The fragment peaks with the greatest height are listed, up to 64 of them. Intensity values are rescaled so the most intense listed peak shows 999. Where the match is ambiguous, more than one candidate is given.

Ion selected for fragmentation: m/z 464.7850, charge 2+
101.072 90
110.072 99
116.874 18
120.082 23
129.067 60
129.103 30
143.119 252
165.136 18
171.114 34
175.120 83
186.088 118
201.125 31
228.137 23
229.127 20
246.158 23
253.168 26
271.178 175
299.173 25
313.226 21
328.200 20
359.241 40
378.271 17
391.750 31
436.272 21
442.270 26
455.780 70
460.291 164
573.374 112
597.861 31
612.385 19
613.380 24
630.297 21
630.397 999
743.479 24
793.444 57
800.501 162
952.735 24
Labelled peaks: 175.12 is y1, 573.37 is y5, 630.40 is y6, 743.48 is y7, 800.50 is y8, 186.09 is b2, 299.17 is b3, 612.39 is y6-H2O, 391.75 is y8-H2O^2, 101.07 is a1, 271.18 is a3, 455.78 is parent-H2O^2, 143.12 is internal GL-CO, 171.11 is internal GL, 228.14 is internal GLG
Interpretation: QGLGTALIR (high)
PTMs: none
Calculated monoisotopic mass: 927.5502 Da
Explained intensity: 73%
Bonds covered: 5 of 8
From protein: N-acetyltransferase (C3Y92_19845, A0A4P6HV26)
Residues: 102-110
Order not fixed by the main ion series: T5-I8

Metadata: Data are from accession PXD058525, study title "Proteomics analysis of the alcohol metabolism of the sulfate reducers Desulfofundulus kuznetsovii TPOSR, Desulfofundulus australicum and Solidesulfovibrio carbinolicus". Sample conditions: material: cells; genotype: wild type; treatment: electron donor: ethanol; dose: 20 mM; medium: sulfate basal medium with cobalt and vitamin B12; time: mid-exponential phase. Digestion protease: trypsin. Instrument: Orbitrap Exploris 480 (fragmentation by HCD).